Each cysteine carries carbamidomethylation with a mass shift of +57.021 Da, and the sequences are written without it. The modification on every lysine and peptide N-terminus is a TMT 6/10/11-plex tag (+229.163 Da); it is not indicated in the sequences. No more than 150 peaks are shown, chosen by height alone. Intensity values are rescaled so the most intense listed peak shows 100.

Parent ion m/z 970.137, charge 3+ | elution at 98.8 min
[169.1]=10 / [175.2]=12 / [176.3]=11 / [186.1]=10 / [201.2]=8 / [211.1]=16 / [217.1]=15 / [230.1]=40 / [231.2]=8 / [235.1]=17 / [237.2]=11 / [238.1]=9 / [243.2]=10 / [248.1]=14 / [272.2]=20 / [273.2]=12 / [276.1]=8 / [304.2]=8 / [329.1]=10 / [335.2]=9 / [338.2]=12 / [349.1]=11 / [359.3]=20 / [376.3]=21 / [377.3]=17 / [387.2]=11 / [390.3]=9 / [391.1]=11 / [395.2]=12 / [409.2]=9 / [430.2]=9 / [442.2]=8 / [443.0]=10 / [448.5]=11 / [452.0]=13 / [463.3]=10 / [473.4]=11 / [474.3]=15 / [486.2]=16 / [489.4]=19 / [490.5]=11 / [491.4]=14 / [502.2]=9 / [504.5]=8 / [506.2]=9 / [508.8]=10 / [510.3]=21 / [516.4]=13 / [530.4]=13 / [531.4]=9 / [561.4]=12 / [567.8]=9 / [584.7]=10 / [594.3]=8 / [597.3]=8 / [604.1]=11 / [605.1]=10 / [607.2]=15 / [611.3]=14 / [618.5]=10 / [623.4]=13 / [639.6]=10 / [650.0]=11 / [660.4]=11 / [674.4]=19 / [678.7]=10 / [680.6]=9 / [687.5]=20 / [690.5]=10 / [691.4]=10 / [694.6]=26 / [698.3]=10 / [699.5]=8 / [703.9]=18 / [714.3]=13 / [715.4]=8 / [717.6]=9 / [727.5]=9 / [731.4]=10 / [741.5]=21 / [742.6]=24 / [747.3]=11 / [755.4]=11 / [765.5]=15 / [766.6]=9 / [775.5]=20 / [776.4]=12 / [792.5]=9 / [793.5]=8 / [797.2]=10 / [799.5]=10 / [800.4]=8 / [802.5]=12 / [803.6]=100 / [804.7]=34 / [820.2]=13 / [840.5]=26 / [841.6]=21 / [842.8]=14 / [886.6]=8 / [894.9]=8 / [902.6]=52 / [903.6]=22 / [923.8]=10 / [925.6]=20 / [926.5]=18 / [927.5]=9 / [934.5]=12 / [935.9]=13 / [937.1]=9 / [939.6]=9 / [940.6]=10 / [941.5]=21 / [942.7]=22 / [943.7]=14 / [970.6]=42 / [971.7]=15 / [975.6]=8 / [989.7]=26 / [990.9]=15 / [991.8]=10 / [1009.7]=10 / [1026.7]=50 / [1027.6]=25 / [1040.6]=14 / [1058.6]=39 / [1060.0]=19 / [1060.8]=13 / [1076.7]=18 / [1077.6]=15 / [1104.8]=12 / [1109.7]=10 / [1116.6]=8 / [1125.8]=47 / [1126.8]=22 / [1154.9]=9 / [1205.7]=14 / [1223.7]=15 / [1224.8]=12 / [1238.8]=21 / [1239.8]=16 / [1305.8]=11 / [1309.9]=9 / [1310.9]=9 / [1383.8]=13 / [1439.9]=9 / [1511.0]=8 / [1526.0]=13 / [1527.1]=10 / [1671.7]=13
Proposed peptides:
  EDSLEVSSFCSEALVTCAALTHPR [99%]
Mods: only the fixed ones | Cleavages seen: 22 of 23 | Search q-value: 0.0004 | Protein: Proline-, glutamic acid- and leucine-rich protein 1 (PELP1, Q8IZL8) | Location: 611-634 | Species: Homo sapiens | Observed mass: 2907.389 Da | Order not shown by the fragments: S11-E12
Identified fragments:
175.2 → y1
272.2 → y2
359.3 → b1
409.2 → y3
474.3 → b2
510.3 → y4
561.4 → b3
623.4 → y5
674.4 → b4
694.6 → y6
765.5 → y7
766.6 → y7 iso1
803.6 → b5
804.7 → b5 iso1
902.6 → b6
903.6 → b6 iso1
925.6 → y8
989.7 → b7
990.9 → b7 iso1
1026.7 → y9
1027.6 → y9 iso1
1058.6 → b8-H2O
1076.7 → b8
1077.6 → b8 iso1
1125.8 → y10
1126.8 → y10 iso1
1205.7 → b9-H2O
1223.7 → b9
1224.8 → b9 iso1
1238.8 → y11
1239.8 → y11 iso1
1309.9 → y12
1310.9 → y12 iso1
1383.8 → b10
1526.0 → y14
1527.1 → y14 iso1

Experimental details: The sample was sourced from Homo sapiens. Digestion was done with trypsin. Mass spectrometer Orbitrap Fusion, fragmentation HCD. Fragment m/z values are accurate only to about 0.5.